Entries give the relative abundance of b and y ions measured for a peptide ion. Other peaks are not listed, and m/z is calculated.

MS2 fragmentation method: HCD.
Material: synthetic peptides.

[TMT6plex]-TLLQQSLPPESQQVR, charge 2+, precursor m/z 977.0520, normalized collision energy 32
175.119	15	y1
274.187	3	y2
331.218	27	b1
402.246	3	y3
444.302	36	b2
470.746	1	y8^2
530.305	3	y4
557.386	37	b3
617.337	21	y5
685.445	27	b4
746.379	2	y6
813.503	24	b5
843.432	10	y7
900.535	39	b6
940.485	100	y8
1013.619	45	b7
1053.569	12	y9
1110.672	2	b8
1140.601	20	y10
1268.659	15	y11
1336.767	2	b10
1396.718	16	y12
1509.802	11	y13
1622.886	5	y14
1778.985	2	b14

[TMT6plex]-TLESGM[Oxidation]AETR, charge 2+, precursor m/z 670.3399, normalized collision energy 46
175.119	70	y1
276.167	100	y2
331.218	46	b1
405.209	6	y3
444.302	31	b2
476.246	22	y4
573.345	33	b3
660.377	14	b4
717.398	44	b5
864.433	3	b6

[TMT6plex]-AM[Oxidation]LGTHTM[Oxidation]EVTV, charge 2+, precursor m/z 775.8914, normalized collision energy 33
110.071	2	immonium H
219.134	4	y2
301.207	2	b1
428.731	10	b6^2
448.243	2	b2
479.255	24	b7^2
552.274	1	y10^2
552.773	28	b8^2
561.327	2	b3
594.280	3	y5
617.294	100	b9^2
618.348	3	b4
666.828	49	b10^2
695.328	5	y6
717.352	10	b11^2
719.396	8	b5
832.387	2	y7
856.455	13	b6
957.503	5	b7

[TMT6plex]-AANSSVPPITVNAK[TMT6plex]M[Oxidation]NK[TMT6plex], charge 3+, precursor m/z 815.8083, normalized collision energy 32
301.207	29	b1
372.244	19	b2
376.276	13	y1
486.287	20	b3
490.319	15	y2
573.319	31	b4
590.350	1	y6^2
637.354	3	y3
660.351	100	b5
690.408	2	y8^2
759.420	91	b6
795.476	6	y10^2
844.003	7	y11^2
856.473	3	b7
905.035	3	b14^2
994.612	1	y4
1066.609	4	b9
1167.657	2	b10
1179.692	3	y6
1266.725	3	b11
1380.768	2	b12
1451.806	3	b13
1686.998	1	y11

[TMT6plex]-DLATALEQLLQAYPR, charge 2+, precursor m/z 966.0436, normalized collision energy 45
175.119	16	y1
272.172	18	y2
345.197	100	b1
435.235	5	y3
458.281	32	b2
506.272	7	y4
529.318	31	b3
630.366	27	b4
634.331	4	y5
701.403	44	b5
747.415	3	y6
814.487	20	b6
860.499	2	y7
943.530	16	b7
988.557	4	y8
1071.588	8	b8
1117.600	1	y9
1184.672	1	b9
1230.684	1	y10
1301.721	2	y11
1402.769	1	y12
1586.890	1	y14

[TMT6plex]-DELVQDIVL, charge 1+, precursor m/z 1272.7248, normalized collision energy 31
345.197	6	b1
474.240	17	b2
587.324	33	b3
686.392	33	b4
814.451	17	b5
929.478	100	b6
1042.562	42	b7
1141.630	24	b8

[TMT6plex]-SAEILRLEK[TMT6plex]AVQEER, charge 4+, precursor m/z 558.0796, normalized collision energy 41
175.119	94	y1
304.162	100	y2
317.202	8	b1
388.239	17	b2
433.204	5	y3
450.279	14	b6^2
496.289	2	y10^3
500.317	6	b9^3
517.282	71	b3
523.996	16	b10^3
533.984	2	y11^3
544.817	15	y7^2
557.019	20	b11^3
561.263	10	y4
571.343	9	b8^2
571.679	21	y12^3
599.705	21	b12^3
609.338	14	y8^2
630.366	33	b4
638.372	3	y14^3
642.719	34	b13^3
660.331	7	y5
665.880	26	y9^2
685.733	25	b14^3
731.368	8	y6
743.450	7	b5
785.490	3	b10^2
800.473	1	y11^2
835.024	2	b11^2
899.551	1	b6
921.536	1	y13^2
957.055	1	y14^2

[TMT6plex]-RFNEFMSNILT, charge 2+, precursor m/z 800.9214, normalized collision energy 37
120.066	2	y1
233.150	5	y2
386.271	2	b1
462.250	8	b5^2
527.771	14	b6^2
571.287	25	b7^2
628.308	100	b8^2
684.850	14	b9^2
741.392	2	b10^2
776.425	5	b4
923.494	4	b5
1054.534	3	b6
1141.566	3	b7
1255.609	20	b8
1368.693	2	b9